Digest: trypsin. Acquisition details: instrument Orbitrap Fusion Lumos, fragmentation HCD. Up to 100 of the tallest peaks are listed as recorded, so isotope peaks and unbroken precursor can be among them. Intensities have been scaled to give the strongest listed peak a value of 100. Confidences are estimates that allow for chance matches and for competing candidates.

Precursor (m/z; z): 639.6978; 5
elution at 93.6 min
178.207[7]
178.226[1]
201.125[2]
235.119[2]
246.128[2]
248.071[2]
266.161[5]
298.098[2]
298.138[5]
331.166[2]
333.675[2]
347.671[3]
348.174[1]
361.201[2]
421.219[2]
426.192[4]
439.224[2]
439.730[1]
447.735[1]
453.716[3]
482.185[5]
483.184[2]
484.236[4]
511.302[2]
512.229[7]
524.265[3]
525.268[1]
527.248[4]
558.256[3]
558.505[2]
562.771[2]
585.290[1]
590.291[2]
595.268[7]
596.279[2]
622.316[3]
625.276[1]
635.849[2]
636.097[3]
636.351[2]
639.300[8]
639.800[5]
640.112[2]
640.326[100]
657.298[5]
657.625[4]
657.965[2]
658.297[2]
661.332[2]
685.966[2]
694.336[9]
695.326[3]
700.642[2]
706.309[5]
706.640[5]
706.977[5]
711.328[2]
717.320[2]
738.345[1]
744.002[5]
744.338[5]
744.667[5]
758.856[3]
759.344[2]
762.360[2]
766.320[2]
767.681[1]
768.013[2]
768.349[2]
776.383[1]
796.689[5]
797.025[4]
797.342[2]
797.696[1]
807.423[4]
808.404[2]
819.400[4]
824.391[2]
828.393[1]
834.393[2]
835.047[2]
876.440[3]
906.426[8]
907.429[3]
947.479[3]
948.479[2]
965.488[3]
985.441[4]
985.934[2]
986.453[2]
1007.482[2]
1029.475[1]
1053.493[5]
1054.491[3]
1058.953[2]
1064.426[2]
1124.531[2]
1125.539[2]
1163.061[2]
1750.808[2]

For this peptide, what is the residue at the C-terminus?
It is arginine (R).

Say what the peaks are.
361.201 -> y2, 524.265 -> y3, 661.332 -> y4, 331.166 -> y4^2, 819.400 -> y6, 906.426 -> y7, 453.716 -> y7^2, 1053.493 -> y8, 527.248 -> y8^2, 1124.531 -> y9, 562.771 -> y9^2, 758.856 -> y13^2, 985.441 -> y17^2, 657.298 -> y17^3, 1058.953 -> y18^2, 706.309 -> y18^3, 744.002 -> y19^3, 767.681 -> y20^3, 796.689 -> y21^3, 834.393 -> y22^3, 590.291 -> y26^5, 248.071 -> b2, 482.185 -> b4, 595.268 -> b5, 298.138 -> b5^2, 694.336 -> b6, 347.671 -> b6^2, 807.423 -> b7, 447.735 -> b8^2, 965.488 -> b9, 876.440 -> b8-H2O, 947.479 -> b9-H2O, 636.097 -> precursor-H2O^5, 201.125 -> internal LS, 235.119 -> internal PH, 348.174 -> b6^2 isotope, 483.184 -> b4 isotope, 525.268 -> y3 isotope, 706.640 -> y18^3 isotope, 706.977 -> y18^3 2nd isotope, 744.338 -> y19^3 isotope, 744.667 -> y19^3 2nd isotope, 768.013 -> y20^3 isotope, 768.349 -> y20^3 2nd isotope, 797.025 -> y21^3 isotope, 907.429 -> y7 isotope, 948.479 -> b9-H2O isotope, 985.934 -> y17^2 isotope, 1054.491 -> y8 isotope, 1125.539 -> y9 isotope

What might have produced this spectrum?
1) C[Carbamidomethyl]SPHLVLSALM[Oxidation]SDNHGATYAFSGTHYWR [high, 99%]